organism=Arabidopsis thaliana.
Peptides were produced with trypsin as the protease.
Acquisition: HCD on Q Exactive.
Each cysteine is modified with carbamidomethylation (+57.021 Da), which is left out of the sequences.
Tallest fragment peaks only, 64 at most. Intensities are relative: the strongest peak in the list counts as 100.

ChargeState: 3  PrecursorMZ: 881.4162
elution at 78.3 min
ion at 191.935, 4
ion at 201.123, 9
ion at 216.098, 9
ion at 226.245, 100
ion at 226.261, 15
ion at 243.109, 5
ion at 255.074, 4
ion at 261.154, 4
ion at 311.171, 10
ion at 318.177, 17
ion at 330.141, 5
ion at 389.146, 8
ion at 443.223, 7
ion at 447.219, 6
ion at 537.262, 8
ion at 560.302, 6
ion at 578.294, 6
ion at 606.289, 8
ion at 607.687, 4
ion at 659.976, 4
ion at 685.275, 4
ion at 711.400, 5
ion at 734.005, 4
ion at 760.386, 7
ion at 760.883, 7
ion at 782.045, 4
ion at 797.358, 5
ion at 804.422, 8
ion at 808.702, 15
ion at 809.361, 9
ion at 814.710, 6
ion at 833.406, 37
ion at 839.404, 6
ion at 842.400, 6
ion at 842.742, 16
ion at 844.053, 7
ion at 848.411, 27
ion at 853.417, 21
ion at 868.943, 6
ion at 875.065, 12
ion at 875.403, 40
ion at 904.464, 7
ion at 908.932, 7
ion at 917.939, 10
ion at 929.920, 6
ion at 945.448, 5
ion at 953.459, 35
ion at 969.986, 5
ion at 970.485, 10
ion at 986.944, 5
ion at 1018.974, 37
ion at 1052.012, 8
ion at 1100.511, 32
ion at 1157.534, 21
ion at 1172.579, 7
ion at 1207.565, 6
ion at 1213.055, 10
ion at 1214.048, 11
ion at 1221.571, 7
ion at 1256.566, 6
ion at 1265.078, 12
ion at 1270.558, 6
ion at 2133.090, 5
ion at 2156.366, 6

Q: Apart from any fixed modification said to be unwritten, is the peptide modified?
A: Yes. To be listed: phosphorylation on S14.

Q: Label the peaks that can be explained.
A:
- y2 +NK, 261.154
- y3 +G, 318.177
- y4 +E, 447.219
- y5 +L, 560.302
- y13²⁺, 760.386
- y15²⁺ +GE, 853.417
- y16²⁺ +E, 917.939
- y17²⁺ +A, 953.459
- y18²⁺ +M, 1018.974
- y19²⁺ +Y, 1100.511
- y20²⁺ +N, 1157.534
- y21²⁺ +Q, 1221.571
- y21³⁺, 814.710
- y22²⁺ +S, 1265.078
- b2 +IS, 201.123
- b4 +QN, 443.223
- b5 +Y, 606.289
- y13-H3PO4²⁺, 711.400
- y15-H3PO4²⁺, 804.422
- y16-H3PO4²⁺, 868.943
- y16-H2O²⁺, 908.932
- y17-H3PO4²⁺, 904.464
- y18-H3PO4²⁺, 969.986
- y21-H3PO4²⁺, 1172.579
- y21-NH3²⁺, 1213.055
- y22-NH3²⁺, 1256.566
- b3-H2O, 311.171
- a5, 578.294
- precursor-H2O³⁺, 875.403
- int SQ, 216.098
- int QN, 243.109
- int SQN, 330.141
- int MAEG, 389.146
- y13²⁺ M+1, 760.883
- y18-H3PO4²⁺ M+1, 970.485

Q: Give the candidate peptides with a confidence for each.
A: ISQNYMAEGEGQRS[Phospho]PQLLLEGNK, probability 0.99